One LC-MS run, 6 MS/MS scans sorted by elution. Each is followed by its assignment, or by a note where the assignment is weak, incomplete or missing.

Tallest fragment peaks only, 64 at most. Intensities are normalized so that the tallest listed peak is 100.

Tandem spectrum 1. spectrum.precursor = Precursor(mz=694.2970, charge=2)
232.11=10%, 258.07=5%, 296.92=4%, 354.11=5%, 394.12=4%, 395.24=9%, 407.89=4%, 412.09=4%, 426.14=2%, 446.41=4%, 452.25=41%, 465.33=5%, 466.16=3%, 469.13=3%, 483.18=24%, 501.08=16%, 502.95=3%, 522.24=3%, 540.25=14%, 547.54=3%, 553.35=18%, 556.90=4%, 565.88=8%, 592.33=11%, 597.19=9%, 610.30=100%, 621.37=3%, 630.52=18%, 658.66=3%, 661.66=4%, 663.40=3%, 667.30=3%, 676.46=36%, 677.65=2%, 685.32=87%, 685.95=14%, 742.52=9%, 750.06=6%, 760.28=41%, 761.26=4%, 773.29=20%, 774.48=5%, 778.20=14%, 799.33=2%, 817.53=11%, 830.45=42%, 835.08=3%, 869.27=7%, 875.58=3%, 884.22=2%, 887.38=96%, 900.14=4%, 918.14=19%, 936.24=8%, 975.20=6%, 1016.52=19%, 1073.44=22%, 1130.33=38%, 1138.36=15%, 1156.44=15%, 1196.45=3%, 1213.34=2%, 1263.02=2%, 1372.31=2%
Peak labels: 232.11 (y2) | 258.07 (b3) | 354.11 (b5-H2O) | 395.24 (y3) | 452.25 (y4) | 483.18 (b6-H2O) | 501.08 (b6) | 540.25 (b7-H2O) | 553.35 (y5) | 565.88 (y12²⁺) | 592.33 (y6-H2O) | 597.19 (b8-H2O) | 610.30 (y6) | 630.52 (y13²⁺) | 685.32 (parent-H2O²⁺) | 760.28 (b9-H2O) | 773.29 (y7) | 774.48 (y7 13C) | 778.20 (b9) | 830.45 (y8) | 869.27 (y9-H2O) | 887.38 (y9) | 936.24 (b11) | 1016.52 (y10) | 1073.44 (y11) | 1130.33 (y12) | 1138.36 (b13-H2O) | 1156.44 (b13) | 1196.45 (b14-NH3) | 1213.34 (b14)
Candidates:
1. AGEGGEGGYGTGYGR, confident, 99%
Monoisotopic mass: 1386.5800 Da
Share of listed intensity explained: 79%
Bond coverage: 13 of 14

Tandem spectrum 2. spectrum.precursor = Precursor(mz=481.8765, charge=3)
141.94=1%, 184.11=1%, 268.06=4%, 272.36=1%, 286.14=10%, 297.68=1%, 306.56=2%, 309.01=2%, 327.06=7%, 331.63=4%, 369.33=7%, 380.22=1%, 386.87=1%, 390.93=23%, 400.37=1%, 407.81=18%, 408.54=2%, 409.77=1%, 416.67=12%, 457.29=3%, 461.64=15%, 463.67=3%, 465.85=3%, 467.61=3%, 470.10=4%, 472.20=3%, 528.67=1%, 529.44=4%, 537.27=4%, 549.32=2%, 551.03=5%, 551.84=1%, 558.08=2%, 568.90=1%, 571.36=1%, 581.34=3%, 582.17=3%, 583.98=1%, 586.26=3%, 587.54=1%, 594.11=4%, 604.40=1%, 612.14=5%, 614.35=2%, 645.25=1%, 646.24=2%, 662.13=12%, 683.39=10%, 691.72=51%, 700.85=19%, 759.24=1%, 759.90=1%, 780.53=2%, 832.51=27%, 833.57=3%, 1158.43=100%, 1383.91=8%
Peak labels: 331.63 (b5²⁺) | 369.33 (y3) | 390.93 (y7²⁺) | 457.29 (b8²⁺) | 529.44 (y4) | 537.27 (b9²⁺) | 586.26 (y5) | 662.13 (b5) | 683.39 (y6)
Candidates:
1. C(cam)NINC(cam)PPGC(cam)PPR isolated at M+2, probable, 90%
Monoisotopic mass: 1440.6061 Da
Share of listed intensity explained: 17%
Bond coverage: 5 of 11

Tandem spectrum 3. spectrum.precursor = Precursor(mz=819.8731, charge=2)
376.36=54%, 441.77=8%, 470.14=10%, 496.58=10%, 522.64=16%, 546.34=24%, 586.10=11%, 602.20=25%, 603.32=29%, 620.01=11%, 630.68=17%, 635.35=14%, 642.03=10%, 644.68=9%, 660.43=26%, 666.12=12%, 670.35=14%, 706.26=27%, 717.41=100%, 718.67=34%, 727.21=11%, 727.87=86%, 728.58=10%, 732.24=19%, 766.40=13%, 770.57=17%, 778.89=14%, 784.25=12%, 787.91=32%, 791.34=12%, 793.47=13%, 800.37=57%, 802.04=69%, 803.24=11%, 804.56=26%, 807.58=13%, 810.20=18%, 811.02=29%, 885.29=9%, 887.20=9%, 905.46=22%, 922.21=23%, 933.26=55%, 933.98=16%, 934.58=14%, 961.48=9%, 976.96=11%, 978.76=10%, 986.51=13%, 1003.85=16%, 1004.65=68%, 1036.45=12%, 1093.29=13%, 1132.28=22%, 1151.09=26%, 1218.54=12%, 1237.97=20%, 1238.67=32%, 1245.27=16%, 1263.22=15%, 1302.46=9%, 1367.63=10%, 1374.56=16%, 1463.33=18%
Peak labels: 376.36 (y4) | 470.14 (b5-H2O) | 546.34 (y6) | 603.32 (y7) | 620.01 (y14²⁺) | 635.35 (b6) | 660.43 (y8) | 706.26 (b7) | 717.41 (y9) | 727.87 (y16²⁺) | 793.47 (a8) | 811.02 (parent-H2O²⁺) | 905.46 (b9-NH3) | 933.26 (y11) | 961.48 (b10-H2O) | 986.51 (y12-H2O) | 1004.65 (y12) | 1036.45 (b11) | 1093.29 (b12) | 1238.67 (y14) | 1302.46 (b15-H2O) | 1367.63 (y15)
Candidates:
1. AISESM(ox)AN(deam)TGGGGLGGSR, confident, 98%
Monoisotopic mass: 1637.7315 Da
Share of listed intensity explained: 47%
Bond coverage: 10 of 17

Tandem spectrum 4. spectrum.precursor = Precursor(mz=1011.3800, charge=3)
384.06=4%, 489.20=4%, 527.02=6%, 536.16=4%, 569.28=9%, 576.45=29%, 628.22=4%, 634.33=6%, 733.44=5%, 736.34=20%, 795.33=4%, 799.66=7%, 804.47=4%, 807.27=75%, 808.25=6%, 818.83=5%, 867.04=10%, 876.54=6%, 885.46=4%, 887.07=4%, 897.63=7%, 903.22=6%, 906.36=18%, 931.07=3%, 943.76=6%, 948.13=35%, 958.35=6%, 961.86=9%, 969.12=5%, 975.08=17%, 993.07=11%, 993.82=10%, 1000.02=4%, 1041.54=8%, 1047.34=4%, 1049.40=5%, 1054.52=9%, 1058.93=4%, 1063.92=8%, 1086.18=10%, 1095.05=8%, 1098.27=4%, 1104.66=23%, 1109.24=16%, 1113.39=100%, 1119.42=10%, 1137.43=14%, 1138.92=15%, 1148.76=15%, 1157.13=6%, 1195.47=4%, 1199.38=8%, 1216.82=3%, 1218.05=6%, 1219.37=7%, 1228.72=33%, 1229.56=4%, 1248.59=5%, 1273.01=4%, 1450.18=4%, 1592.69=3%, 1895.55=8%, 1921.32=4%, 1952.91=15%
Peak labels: 489.20 (y4) | 536.16 (b4) | 569.28 (y10²⁺) | 733.44 (y13²⁺) | 736.34 (y6) | 795.33 (b6) | 807.27 (y7) | 808.25 (y7 13C) | 818.83 (y15²⁺) | 867.04 (y17-H2O²⁺) | 906.36 (y8) | 948.13 (b19²⁺) | 961.86 (y19²⁺) | 1047.34 (y21²⁺) | 1063.92 (b21²⁺) | 1104.66 (b22-H2O²⁺) | 1113.39 (b22²⁺) | 1119.42 (y23²⁺ or y10-H2O) | 1137.43 (y10) | 1148.76 (b23²⁺) | 1199.38 (y24²⁺) | 1228.72 (b24²⁺) | 1895.55 (b19)
Candidates:
1. QC(cam)SC(cam)VC(cam)SGGNN(deam)GGGGNN(deam)NVC(cam)AVAC(cam)SPGC(cam)R, unlikely, 25%
2. QC(cam)SC(cam)VC(cam)SGGNN(deam)GGGGNNN(deam)VC(cam)AVAC(cam)SPGC(cam)R, unlikely, 25%
3. QC(cam)SC(cam)VC(cam)SGGNN(deam)GGGGN(deam)NNVC(cam)AVAC(cam)SPGC(cam)R, unlikely, 15%
4. QC(cam)SC(cam)VC(cam)SGGNNGGGGN(deam)NN(deam)VC(cam)AVAC(cam)SPGC(cam)R, unlikely, 5%
5. something else, unlikely, 30%
Same sequence; the site is what is uncertain.

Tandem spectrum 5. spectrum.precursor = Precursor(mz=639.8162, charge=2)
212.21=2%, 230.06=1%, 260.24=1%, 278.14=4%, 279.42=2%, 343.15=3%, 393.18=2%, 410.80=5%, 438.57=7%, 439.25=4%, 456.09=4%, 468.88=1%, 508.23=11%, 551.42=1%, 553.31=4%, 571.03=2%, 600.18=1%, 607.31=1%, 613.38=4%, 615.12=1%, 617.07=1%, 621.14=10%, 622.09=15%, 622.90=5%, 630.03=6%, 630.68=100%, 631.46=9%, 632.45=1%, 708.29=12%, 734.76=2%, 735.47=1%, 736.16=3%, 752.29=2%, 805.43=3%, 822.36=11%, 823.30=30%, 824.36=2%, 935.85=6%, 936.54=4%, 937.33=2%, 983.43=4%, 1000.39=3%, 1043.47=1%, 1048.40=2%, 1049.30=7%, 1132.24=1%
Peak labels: 278.14 (y2) | 343.15 (b3) | 393.18 (y3) | 439.25 (b4-NH3) | 456.09 (b4) | 508.23 (y4) | 553.31 (b5-H2O) | 621.14 (y5) | 630.68 (parent-H2O²⁺) | 708.29 (y6) | 805.43 (y7-H2O) | 823.30 (y7) | 824.36 (y7 13C) | 936.54 (y8) | 983.43 (b9-H2O) | 1049.30 (y9)
Candidates:
1. QTLIN(deam)SIN(deam)DMK, confident, 99%
Monoisotopic mass: 1277.6173 Da
Share of listed intensity explained: 67%
Bond coverage: 8 of 10

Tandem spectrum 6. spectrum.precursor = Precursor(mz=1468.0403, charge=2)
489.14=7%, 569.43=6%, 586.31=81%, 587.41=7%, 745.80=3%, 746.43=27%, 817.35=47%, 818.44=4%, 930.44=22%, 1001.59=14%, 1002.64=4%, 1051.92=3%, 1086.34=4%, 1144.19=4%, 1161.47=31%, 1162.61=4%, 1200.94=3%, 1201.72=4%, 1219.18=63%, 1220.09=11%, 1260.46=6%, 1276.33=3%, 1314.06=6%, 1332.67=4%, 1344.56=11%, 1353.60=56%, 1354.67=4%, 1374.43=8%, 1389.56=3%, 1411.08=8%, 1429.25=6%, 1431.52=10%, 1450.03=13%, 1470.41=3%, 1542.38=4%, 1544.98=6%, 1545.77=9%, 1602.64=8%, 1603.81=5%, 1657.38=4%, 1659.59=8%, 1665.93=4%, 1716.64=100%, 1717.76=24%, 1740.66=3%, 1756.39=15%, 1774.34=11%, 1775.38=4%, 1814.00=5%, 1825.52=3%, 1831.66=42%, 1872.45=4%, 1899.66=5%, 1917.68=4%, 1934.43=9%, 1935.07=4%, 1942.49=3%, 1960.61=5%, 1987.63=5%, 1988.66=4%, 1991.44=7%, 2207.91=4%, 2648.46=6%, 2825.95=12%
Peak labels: 489.14 (y4) | 586.31 (y5) | 587.41 (y5 13C) | 746.43 (y6) | 817.35 (y7) | 818.44 (y7 13C) | 930.44 (y8) | 1001.59 (y9) | 1002.64 (y9 13C) | 1086.34 (b9-H2O) | 1161.47 (y10) | 1162.61 (y10 13C) | 1219.18 (b10) | 1220.09 (b10 13C) | 1260.46 (y11) | 1276.33 (b11) | 1344.56 (y26-H2O²⁺) | 1353.60 (y26²⁺) | 1374.43 (y12) | 1411.08 (y27²⁺) | 1429.25 (b14-H2O) | 1431.52 (y13) | 1545.77 (y15) | 1602.64 (y16) | 1603.81 (y16 13C) | 1657.38 (b17-H2O) | 1659.59 (y17) | 1716.64 (y18) | 1717.76 (y18 13C) | 1756.39 (b18-H2O) | 1774.34 (b18) | 1775.38 (b18 13C) | 1831.66 (y19) | 1917.68 (b19-NH3) | 1934.43 (b19) | 1987.63 (b20-H2O)
Candidates:
1. NN(deam)GYC(cam)SC(cam)SC(cam)N(deam)GGGGGGNVC(cam)AIAC(cam)PPGC(cam)R, probable, 90%
2. N(deam)NGYC(cam)SC(cam)SC(cam)N(deam)GGGGGGNVC(cam)AIAC(cam)PPGC(cam)R, unlikely, 10%
Same sequence; the site is what is uncertain.
Monoisotopic mass: 2934.0666 Da
Share of listed intensity explained: 83%
Bond coverage: 17 of 27

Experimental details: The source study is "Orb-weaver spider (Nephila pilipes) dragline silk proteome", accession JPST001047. Organism: Nephila pilipes. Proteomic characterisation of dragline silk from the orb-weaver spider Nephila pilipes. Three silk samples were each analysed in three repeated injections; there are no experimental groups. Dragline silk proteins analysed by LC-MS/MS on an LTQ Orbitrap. Recorded for this sample: material: dragline silk. Digestion: trypsin. The mass spectrometer used for acquisition was LTQ Orbitrap. Expect fragment mass errors of up to 0.5 m/z.